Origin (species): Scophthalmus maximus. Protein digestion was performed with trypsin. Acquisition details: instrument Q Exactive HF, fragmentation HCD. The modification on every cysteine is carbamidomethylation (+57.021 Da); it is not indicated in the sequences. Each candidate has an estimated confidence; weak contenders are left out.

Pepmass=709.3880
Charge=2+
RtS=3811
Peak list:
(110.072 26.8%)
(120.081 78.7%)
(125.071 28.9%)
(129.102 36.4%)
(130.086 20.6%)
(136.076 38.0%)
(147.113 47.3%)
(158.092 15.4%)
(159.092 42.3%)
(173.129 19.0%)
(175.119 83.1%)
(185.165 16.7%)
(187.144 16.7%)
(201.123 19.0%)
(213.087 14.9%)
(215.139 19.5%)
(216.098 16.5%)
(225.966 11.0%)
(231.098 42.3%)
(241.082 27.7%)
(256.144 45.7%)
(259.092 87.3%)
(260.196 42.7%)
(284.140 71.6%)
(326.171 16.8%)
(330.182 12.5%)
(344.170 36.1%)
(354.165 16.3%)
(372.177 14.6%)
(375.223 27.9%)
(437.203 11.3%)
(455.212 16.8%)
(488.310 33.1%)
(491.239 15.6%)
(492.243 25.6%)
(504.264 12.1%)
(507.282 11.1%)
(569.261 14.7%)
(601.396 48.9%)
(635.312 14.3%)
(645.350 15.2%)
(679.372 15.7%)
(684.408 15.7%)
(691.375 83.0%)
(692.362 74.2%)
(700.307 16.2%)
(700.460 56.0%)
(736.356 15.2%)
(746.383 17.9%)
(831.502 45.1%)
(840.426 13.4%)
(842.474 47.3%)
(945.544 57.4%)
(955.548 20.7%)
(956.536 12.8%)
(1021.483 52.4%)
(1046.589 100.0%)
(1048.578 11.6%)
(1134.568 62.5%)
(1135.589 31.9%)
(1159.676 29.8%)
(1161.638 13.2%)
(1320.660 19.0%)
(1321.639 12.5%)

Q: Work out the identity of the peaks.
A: y1-H2O at 129.102, y1-NH3 at 130.086, y1 at 147.113, a2 at 231.098, b2-H2O at 241.082, b2 at 259.092, y2 at 260.196, b3-H2O at 354.165, b3 at 372.177, y3 at 375.223, b4-H2O at 455.212, y4 at 488.310, b5-H2O at 569.261, y5 at 601.396, y6 at 700.460, y7 at 831.502, y8 at 945.544, y9 at 1046.589, y10 at 1159.676

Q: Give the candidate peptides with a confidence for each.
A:
#1 EEITNMVILDIK: very high, 99%

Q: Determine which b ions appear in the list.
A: b2 and b3.